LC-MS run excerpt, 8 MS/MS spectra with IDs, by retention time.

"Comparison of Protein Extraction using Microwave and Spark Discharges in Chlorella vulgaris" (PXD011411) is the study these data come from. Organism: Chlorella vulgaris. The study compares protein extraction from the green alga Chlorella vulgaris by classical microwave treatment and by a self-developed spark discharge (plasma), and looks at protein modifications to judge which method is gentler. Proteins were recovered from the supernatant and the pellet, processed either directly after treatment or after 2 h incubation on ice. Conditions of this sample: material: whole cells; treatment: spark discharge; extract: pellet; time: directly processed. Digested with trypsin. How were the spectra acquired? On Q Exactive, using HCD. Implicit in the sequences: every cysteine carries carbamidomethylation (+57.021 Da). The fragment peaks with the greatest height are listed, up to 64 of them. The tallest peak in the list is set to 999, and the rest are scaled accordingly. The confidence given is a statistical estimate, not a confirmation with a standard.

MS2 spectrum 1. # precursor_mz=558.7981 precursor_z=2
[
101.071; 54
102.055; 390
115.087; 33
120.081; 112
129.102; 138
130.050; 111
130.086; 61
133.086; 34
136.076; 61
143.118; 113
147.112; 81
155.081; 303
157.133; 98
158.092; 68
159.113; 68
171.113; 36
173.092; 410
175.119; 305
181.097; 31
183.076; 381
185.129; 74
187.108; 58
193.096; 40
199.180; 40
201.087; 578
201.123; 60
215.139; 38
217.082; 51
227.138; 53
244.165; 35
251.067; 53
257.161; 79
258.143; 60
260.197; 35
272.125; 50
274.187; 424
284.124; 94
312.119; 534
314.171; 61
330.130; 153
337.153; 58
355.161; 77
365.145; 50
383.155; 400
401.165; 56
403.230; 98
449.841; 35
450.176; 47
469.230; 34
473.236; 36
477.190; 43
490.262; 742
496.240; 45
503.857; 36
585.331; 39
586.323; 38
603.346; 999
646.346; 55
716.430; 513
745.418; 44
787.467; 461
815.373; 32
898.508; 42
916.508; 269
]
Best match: EAEALLSEVR
Estimated confidence: 0.99
Mods: none; Explained intensity: 76%; Source protein: Uncharacterized protein (D9Q98_010144, A0A9D4YWD8)
Assigned peaks:
| m/z | ion |
|---|---|
| 102.06 | a1 |
| 157.13 | AL-CO internal |
| 158.09 | y1-NH3 |
| 173.09 | a2 |
| 175.12 | y1 |
| 183.08 | b2-H2O |
| 185.13 | AL internal |
| 201.09 | b2 |
| 201.12 | LS internal |
| 217.08 | SE internal |
| 257.16 | y2-NH3 |
| 272.13 | AEA internal |
| 274.19 | y2 |
| 312.12 | b3-H2O |
| 314.17 | EAL internal |
| 330.13 | b3 |
| 383.16 | b4-H2O |
| 401.17 | b4 |
| 403.23 | y3 |
| 473.24 | y4-NH3 |
| 490.26 | y4 |
| 496.24 | b5-H2O |
| 585.33 | y5-H2O |
| 586.32 | y5-NH3 |
| 603.35 | y5 |
| 716.43 | y6 |
| 787.47 | y7 |
| 916.51 | y8 |

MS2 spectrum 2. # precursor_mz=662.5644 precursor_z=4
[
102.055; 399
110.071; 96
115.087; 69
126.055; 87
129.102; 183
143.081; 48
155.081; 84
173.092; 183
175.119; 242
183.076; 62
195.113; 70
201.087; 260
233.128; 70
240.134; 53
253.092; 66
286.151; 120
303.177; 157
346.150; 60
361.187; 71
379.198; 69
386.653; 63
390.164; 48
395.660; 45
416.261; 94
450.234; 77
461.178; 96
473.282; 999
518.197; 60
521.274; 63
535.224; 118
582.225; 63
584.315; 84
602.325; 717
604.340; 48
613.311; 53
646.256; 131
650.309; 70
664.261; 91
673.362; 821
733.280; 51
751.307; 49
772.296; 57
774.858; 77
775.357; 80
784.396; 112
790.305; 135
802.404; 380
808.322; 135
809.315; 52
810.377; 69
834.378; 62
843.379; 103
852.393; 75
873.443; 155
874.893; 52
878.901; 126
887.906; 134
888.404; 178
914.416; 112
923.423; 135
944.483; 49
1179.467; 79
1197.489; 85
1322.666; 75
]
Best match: EPHDGQSGPYEKPPPSAAEAEGLQR
Estimated confidence: 0.99
Mods: none; Explained intensity: 86%; Source protein: Uncharacterized protein (D9Q98_003956, A0A9D4YXY1)
Assigned peaks:
| m/z | ion |
|---|---|
| 102.06 | a1 |
| 110.07 | imm(H) |
| 115.09 | AA-CO internal |
| 143.08 | AA internal |
| 155.08 | GP internal |
| 173.09 | AE-CO internal |
| 175.12 | y1 |
| 183.08 | AE-H2O internal |
| 195.11 | PP internal |
| 201.09 | AE internal |
| 253.09 | HD internal |
| 286.15 | y2-NH3 |
| 303.18 | y2 |
| 346.15 | b3-H2O |
| 379.20 | PPPS internal |
| 390.16 | PYE internal |
| 395.66 | b8-H2O²⁺ |
| 416.26 | y3 |
| 450.23 | PPPSA internal |
| 461.18 | b4-H2O |
| 473.28 | y4 |
| 518.20 | b5-H2O |
| 521.27 | PPPSAA internal |
| 535.22 | PHDGQ internal |
| 584.32 | y5-H2O |
| 602.33 | y5 |
| 613.31 | y12²⁺ |
| 646.26 | b6-H2O |
| 664.26 | b6 |
| 673.36 | y6 |
| 751.31 | b7 |
| 784.40 | y7-H2O |
| 790.31 | b8-H2O |
| 802.40 | y7 |
| 808.32 | b8 |
| 843.38 | b16-H2O²⁺ |
| 852.39 | b16²⁺ |
| 873.44 | y8 |
| 878.90 | b17-H2O²⁺ |
| 887.91 | b17²⁺ |
| 888.40 | b17²⁺ isotope |
| 914.42 | b18-H2O²⁺ |
| 923.42 | b18²⁺ |
| 944.48 | y9 |
| 1179.47 | b11-H2O |
| 1197.49 | b11 |
| 1322.67 | y13 |

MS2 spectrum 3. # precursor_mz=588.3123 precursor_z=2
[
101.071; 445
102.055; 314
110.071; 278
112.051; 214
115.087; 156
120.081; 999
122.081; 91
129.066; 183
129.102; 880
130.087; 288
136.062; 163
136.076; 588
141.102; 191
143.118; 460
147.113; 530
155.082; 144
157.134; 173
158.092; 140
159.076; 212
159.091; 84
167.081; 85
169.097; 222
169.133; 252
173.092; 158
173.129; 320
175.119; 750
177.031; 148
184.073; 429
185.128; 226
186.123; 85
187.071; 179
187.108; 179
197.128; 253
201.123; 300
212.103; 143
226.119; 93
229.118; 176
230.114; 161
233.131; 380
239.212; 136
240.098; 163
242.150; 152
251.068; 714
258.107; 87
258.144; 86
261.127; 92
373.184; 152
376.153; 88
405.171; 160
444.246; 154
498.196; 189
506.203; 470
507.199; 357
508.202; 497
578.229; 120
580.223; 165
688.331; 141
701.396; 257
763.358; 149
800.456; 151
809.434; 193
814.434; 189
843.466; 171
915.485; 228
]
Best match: M(ox)LDVGADVLAR
Estimated confidence: 0.90
Mods: oxidation on M1; Explained intensity: 14%; Source protein: Chromo domain-containing protein (D9Q98_008091, A0A9D4YSS0)
Assigned peaks:
| m/z | ion |
|---|---|
| 158.09 | y1-NH3 |
| 175.12 | y1 |
| 197.13 | b2-CH4SO |
| 233.13 | a2 |
| 261.13 | b2 |
| 376.15 | b3 |
| 701.40 | y7 |
| 800.46 | y8 |
| 915.49 | y9 |

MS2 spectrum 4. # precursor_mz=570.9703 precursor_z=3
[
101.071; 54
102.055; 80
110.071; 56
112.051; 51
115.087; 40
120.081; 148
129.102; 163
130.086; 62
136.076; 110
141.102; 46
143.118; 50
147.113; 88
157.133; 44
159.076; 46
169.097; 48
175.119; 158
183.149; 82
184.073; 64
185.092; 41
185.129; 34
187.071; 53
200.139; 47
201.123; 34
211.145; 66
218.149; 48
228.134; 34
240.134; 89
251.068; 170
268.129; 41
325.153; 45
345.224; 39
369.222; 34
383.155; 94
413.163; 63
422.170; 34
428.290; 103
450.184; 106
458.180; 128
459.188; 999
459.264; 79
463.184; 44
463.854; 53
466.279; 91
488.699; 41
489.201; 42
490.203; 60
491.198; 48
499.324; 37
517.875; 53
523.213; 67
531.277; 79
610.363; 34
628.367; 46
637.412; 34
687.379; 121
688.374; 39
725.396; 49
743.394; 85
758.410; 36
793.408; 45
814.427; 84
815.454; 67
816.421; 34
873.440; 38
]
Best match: KRPLDDTAADEAPLAK
Estimated confidence: 0.90
Mods: none; Explained intensity: 19%; Source protein: Uncharacterized protein (D9Q98_001716, A0A9D4Z086)
Assigned peaks:
| m/z | ion |
|---|---|
| 102.06 | imm(E) |
| 129.10 | y1-H2O |
| 130.09 | y1-NH3 |
| 147.11 | y1 |
| 200.14 | y2-H2O |
| 201.12 | y2-NH3 |
| 218.15 | y2 |
| 428.29 | y4 |
| 499.32 | y5 |
| 610.36 | b5 |
| 628.37 | y6 |
| 725.40 | b6 |
| 743.39 | y7 |
| 814.43 | y8 |

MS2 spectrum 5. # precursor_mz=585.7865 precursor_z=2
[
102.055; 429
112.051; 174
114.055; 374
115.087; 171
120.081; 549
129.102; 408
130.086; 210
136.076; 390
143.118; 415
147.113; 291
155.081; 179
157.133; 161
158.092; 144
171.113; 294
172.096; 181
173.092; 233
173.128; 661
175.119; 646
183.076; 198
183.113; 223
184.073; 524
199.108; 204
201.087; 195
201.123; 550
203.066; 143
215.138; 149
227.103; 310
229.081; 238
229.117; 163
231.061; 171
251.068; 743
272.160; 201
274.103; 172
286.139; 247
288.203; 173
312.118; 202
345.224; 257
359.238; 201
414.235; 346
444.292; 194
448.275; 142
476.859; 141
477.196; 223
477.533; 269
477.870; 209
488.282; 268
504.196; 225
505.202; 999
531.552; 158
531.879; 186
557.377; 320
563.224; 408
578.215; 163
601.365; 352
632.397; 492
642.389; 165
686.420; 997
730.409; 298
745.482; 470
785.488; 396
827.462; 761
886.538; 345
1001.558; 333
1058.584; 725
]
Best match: (ac)-ADDPELEAIR
Estimated confidence: 0.99
Mods: acetylation on the N-terminus; Explained intensity: 21%; Source protein: Uncharacterized protein (D9Q98_001838, A0A9D4Z035)
Assigned peaks:
| m/z | ion |
|---|---|
| 102.06 | imm(E) |
| 114.06 | b1 |
| 158.09 | y1-NH3 |
| 175.12 | y1 |
| 201.09 | a2 |
| 229.08 | b2 |
| 288.20 | y2 |
| 359.24 | y3 |
| 414.24 | y7²⁺ |
| 488.28 | y4 |
| 601.37 | y5 |
| 730.41 | y6 |
| 827.46 | y7 |
Likely also present: IGDTVELVGLR (2+, m/z 586.34): b2 171.11, b3 286.14, y3 345.22, y4 444.29, y5 557.38, y6 686.42, y7 785.49, y8 886.54, y9 1001.56, y10 1058.58

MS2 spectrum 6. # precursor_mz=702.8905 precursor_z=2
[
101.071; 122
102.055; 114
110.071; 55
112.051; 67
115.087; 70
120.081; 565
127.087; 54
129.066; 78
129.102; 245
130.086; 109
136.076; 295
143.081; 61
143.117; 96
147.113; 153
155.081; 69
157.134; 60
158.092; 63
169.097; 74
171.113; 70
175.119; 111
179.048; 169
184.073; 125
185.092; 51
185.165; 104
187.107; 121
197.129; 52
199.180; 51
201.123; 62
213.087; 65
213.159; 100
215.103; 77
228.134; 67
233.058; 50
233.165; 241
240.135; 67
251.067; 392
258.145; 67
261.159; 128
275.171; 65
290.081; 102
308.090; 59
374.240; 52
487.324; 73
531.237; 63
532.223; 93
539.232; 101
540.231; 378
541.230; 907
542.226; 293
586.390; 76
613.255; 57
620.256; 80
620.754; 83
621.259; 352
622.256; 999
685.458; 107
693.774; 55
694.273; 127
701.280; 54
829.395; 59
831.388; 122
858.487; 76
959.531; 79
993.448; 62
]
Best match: LFNATAAEDLIVK
Estimated confidence: 0.90
Mods: none; Explained intensity: 19%; Source protein: Thiamine thiazole synthase, chloroplastic (THI1, A9XHY7)
Assigned peaks:
| m/z | ion |
|---|---|
| 102.06 | imm(E) |
| 120.08 | imm(F) |
| 129.10 | y1-H2O |
| 130.09 | y1-NH3 |
| 147.11 | y1 |
| 233.17 | a2 |
| 261.16 | b2 |
| 858.49 | y8 |
| 959.53 | y9 |

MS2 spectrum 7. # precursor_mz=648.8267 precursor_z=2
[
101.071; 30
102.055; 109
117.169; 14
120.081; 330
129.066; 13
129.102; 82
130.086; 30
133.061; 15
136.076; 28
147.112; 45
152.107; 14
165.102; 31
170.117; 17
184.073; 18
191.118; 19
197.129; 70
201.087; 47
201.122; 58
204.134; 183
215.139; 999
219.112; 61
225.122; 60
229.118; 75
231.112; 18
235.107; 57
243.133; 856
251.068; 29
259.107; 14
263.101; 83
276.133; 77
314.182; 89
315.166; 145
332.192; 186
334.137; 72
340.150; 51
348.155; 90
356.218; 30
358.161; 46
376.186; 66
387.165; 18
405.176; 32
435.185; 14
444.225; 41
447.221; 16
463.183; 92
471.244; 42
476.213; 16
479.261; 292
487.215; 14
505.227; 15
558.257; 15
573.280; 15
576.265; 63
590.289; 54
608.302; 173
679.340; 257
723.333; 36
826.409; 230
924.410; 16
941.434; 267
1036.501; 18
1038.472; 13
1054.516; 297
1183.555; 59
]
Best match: LELDFAEFQGK
Estimated confidence: 0.99
Mods: none; Explained intensity: 92%; Source protein: NAD(P)H dehydrogenase (quinone) (D9Q98_006859, A0A9D4TIZ9)
Assigned peaks:
| m/z | ion |
|---|---|
| 101.07 | imm(Q) |
| 102.06 | imm(E) |
| 120.08 | imm(F) |
| 129.10 | y1-H2O |
| 130.09 | y1-NH3 |
| 147.11 | y1 |
| 191.12 | FA-CO internal |
| 201.09 | AE internal |
| 201.12 | LD-CO internal |
| 204.13 | y2 |
| 215.14 | a2 |
| 219.11 | FA internal |
| 225.12 | b2-H2O |
| 229.12 | LD internal |
| 235.11 | DF-CO internal |
| 243.13 | b2 |
| 263.10 | DF internal |
| 276.13 | FQ internal |
| 314.18 | y3-H2O |
| 315.17 | y3-NH3 |
| 332.19 | y3 |
| 334.14 | DFA internal |
| 340.15 | ELD-H2O internal |
| 348.16 | FAE internal |
| 356.22 | b3 |
| 358.16 | ELD internal |
| 376.19 | LDF internal |
| 387.17 | EFQ-H2O internal |
| 405.18 | EFQ internal |
| 447.22 | LDFA internal |
| 463.18 | DFAE internal |
| 471.24 | b4 |
| 476.21 | AEFQ internal |
| 479.26 | y4 |
| 505.23 | ELDF internal |
| 590.29 | y5-H2O |
| 608.30 | y5 |
| 679.34 | y6 |
| 826.41 | y7 |
| 924.41 | y8-NH3 |
| 941.43 | y8 |
| 1036.50 | y9-H2O |
| 1054.52 | y9 |
| 1183.56 | y10 |

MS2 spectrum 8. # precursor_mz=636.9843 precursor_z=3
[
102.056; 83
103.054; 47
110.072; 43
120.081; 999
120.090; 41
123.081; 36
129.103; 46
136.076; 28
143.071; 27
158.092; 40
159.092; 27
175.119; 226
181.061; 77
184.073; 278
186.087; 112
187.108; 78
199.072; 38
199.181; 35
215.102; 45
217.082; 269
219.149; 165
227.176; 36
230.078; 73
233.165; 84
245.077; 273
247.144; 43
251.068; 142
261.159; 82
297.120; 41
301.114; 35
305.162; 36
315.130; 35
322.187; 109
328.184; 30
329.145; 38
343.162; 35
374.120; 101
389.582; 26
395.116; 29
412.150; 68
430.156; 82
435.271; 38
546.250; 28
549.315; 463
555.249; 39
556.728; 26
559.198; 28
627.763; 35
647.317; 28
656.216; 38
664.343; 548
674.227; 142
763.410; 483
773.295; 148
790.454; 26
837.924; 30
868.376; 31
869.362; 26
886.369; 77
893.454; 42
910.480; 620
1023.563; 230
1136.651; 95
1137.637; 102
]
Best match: DEEGQDVLLFVDNIFR
Estimated confidence: 0.99
Mods: none; Explained intensity: 82%; Source protein: ATP synthase subunit beta (D9Q98_001519, A0A9D4U118)
Assigned peaks:
| m/z | ion |
|---|---|
| 102.06 | imm(E) |
| 120.08 | imm(F) |
| 158.09 | y1-NH3 |
| 175.12 | y1 |
| 186.09 | GQ internal |
| 187.11 | DV-CO internal |
| 199.18 | LL-CO internal |
| 215.10 | DV internal |
| 217.08 | a2 |
| 219.15 | FV-CO internal |
| 227.18 | LL internal |
| 230.08 | DN internal |
| 233.17 | LF-CO internal |
| 245.08 | b2 |
| 247.14 | FV internal |
| 261.16 | LF internal |
| 297.12 | EGQ-H2O internal |
| 301.11 | GQD internal |
| 305.16 | y2-NH3 |
| 315.13 | EGQ internal |
| 322.19 | y2 |
| 329.15 | VDN internal |
| 343.16 | QDV internal |
| 374.12 | b3 |
| 430.16 | EGQD internal |
| 435.27 | y3 |
| 549.32 | y4 |
| 559.20 | b5 |
| 647.32 | y5-NH3 |
| 656.22 | b6-H2O |
| 664.34 | y5 |
| 674.23 | b6 |
| 763.41 | y6 |
| 773.30 | b7 |
| 868.38 | b8-H2O |
| 893.45 | y7-NH3 |
| 910.48 | y7 |
| 1023.56 | y8 |
| 1136.65 | y9 |